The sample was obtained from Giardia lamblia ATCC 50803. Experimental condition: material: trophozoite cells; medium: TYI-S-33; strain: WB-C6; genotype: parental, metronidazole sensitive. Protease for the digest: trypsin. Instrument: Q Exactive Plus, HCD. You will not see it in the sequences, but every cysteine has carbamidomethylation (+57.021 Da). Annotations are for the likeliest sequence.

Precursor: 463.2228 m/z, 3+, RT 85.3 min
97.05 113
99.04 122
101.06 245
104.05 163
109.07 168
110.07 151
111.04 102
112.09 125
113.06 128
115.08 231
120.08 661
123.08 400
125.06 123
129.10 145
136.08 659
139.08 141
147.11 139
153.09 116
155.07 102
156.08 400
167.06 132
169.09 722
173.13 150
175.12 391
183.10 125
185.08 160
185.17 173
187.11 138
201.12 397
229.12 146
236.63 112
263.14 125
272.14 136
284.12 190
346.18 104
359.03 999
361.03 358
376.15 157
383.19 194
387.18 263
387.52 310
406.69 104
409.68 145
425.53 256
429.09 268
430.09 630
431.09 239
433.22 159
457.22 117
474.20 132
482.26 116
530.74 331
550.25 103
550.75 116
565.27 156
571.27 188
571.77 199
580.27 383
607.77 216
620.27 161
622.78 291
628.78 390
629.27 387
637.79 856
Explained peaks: 175.12 y1+, 346.18 y3+, 433.22 y4+, 474.20 y8++, 530.74 y9++, 580.27 y10++, 387.18 y10+++, 637.79 y11++, 425.53 y11+++, 229.12 b2+, 272.14 y2-NH3+, 571.27 y10-H2O++, 628.78 y11-H2O++, 629.27 y11-NH3++, 201.12 a2+, 457.22 parent-H2O+++, 112.09 imm(R-NH3), 136.08 imm(Y), 387.52 y10+++ isotope, 571.77 y10-H2O++ isotope
Top candidate: LDVIEALYSGNR, carrying a calcium ion in place of two protons (+37.947 Da) at an undetermined site [90%]
From protein: Pyruvate-flavodoxin oxidoreductase (GL50803_0017063, A8B852) | Residues: 342-353 | Precursor neutral mass: 1386.647 Da